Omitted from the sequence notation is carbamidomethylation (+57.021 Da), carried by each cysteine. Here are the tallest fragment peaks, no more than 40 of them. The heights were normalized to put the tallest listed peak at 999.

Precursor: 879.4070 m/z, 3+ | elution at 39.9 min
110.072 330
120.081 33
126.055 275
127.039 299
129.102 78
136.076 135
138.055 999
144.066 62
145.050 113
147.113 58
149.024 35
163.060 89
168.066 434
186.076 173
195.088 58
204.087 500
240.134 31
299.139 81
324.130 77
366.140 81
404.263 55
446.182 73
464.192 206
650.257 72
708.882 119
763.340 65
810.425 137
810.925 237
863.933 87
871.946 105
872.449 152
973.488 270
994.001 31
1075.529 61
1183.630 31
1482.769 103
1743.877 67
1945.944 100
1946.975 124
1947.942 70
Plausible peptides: {"YYHGELSYLN[Glycan:HexNAc2Hex3]VTRK selected as M+1": "90%"}
Intensity explained: 69% | Measured neutral mass: 2635.199 Da (M+1 peak)
Labelled peaks: 110.072 -> immonium H; 129.102 -> y1-H2O; 136.076 -> immonium Y; 138.055 -> ox HexNAc fragment; 144.066 -> ox HexNAc fragment; 147.113 -> y1; 168.066 -> ox HexNAc-2H2O; 186.076 -> ox HexNAc-H2O; 195.088 -> int(HG); 204.087 -> ox HexNAc; 299.139 -> a2; 324.130 -> int(HGE); 366.140 -> ox HexHexNAc; 404.263 -> y3; 446.182 -> b3-H2O; 464.192 -> b3; 650.257 -> b5; 708.882 -> y12²⁺; 763.340 -> b6; 871.946 -> Y0²⁺; 872.449 -> Y0²⁺ iso1; 973.488 -> Y1²⁺

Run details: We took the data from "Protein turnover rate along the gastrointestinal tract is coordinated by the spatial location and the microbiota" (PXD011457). The specimen is from Mus musculus. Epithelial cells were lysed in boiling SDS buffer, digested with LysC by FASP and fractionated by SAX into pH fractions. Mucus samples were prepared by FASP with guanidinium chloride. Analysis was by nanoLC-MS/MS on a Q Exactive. Sample details: fraction: SAX fraction pH 3. Fragmentation was carried out by HCD.